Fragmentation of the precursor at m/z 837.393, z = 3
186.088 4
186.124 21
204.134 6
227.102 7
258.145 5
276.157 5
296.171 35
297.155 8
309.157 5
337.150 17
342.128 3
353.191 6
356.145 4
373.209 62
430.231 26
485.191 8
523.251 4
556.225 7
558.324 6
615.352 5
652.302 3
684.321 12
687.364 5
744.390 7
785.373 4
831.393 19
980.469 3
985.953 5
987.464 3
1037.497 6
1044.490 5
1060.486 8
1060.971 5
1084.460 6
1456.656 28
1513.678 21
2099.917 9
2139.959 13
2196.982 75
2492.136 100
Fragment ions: 186.088 b(2), 186.124 int GK, 227.102 int PE, 258.145 y(2)-H2O, 276.157 y(2), 296.171 b(3)-H2O, 297.155 b(3)-NH3, 342.128 int PDE, 356.145 int PEE, 373.209 y(3), 485.191 int PEEE, 523.251 b(5)-NH3, 556.225 int PEEEA, 558.324 y(4), 615.352 y(5), 652.302 b(6)-NH3, 684.321 int PEEEAK, 744.390 y(6), 831.393 precursor-H2O+++, 980.469 b(9)-NH3, 985.953 y(17)++, 987.464 y(8), 1044.490 y(9), 1060.486 b(19)-H2O++, 1060.971 b(19)-NH3++, 1513.678 y(13), 2099.917 y(18), 2196.982 y(19)
Rank 1: QGKPEEEAKPDEQGQDEGK(+57.02)PEK
Reliability: 45%
Competing matches: QGKPEEEAKPDEQGQDEGKPEK(+57.02) (prob. 10%); QGKPEEEAKPDEQGQDE(+57.02)GKPEK (prob. 5%)
Same sequence; the site is what is uncertain.

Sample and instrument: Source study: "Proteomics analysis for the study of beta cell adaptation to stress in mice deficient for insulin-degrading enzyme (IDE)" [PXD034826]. Source species: Mus musculus. Sample details: strain: NOD; material: pancreatic islets. Digestion: trypsin. Measured on timsTOF. Note that fragments of known charge are reported as if singly charged.